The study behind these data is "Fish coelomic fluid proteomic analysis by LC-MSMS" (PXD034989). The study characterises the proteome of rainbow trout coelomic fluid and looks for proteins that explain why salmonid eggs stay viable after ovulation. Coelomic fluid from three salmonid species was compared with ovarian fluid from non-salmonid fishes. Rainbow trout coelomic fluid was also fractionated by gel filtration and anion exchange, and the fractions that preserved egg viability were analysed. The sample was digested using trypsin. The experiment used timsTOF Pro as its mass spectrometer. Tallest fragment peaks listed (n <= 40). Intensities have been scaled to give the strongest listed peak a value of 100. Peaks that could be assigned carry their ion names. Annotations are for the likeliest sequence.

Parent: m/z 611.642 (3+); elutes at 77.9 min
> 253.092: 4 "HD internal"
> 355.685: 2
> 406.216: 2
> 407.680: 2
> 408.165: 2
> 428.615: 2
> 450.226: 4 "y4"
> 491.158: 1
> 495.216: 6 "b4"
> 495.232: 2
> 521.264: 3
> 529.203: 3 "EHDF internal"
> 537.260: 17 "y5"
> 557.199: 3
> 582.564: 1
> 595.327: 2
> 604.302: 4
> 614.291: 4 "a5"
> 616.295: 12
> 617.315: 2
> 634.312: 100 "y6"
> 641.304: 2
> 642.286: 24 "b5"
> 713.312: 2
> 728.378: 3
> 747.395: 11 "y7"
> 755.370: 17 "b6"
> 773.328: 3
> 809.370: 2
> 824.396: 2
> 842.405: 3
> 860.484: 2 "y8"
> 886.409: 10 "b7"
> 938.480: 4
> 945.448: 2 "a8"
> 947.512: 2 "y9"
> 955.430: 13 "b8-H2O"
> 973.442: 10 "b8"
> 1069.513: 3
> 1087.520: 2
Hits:
  IEHDFLMSLLPSSSTR (high)
Calculated mass: 1831.9138 Da
Matched intensity: 78%
Cleavages seen: 9 of 15
Neutral mass: 1831.904 Da